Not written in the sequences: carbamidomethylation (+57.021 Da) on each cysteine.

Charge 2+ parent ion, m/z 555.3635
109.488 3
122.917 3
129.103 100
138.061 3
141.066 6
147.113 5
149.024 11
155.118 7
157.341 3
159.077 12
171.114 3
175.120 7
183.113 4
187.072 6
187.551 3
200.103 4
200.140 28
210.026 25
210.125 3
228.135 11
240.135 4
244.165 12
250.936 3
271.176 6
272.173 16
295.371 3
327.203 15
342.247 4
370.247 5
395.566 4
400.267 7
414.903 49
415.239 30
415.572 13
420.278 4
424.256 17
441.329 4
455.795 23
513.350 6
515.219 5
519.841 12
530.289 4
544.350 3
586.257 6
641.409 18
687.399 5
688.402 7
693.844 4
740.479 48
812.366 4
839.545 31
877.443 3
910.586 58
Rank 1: AKAVVQLKPR
Probability: 0.99
Mass error: +3.9 ppm; Explained intensity: 45%; Protein match: Plectin (PLEC, Q15149); Position in protein: 925-934; Precursor neutral mass: 1108.712 Da; Stretches of unproven order: none
Ions assigned: y8 910.586, y6 740.479, y7 839.545, b2 200.140, y8^2+ 455.795, y5 641.409, y2 272.173, VVQ internal 327.203, y9^2+ 519.841, VQ internal 228.135, y1 175.120, y3 400.267, y4 513.350, b3 271.176, b4 370.247, y7^2+ 420.278, b2-NH3 183.113, AV internal 171.114

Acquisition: Biological source: Homo sapiens. Experimental condition: strain: HUVEC; material: endothelial cell lysate immunoprecipitate; treatment: untreated; time: 0 min; extract: control IP (mouse IgG); method: nanoLC-MS/MS Q Exactive, label-free DDA. Proteins were subjected to digestion with trypsin. Frag. method: HCD.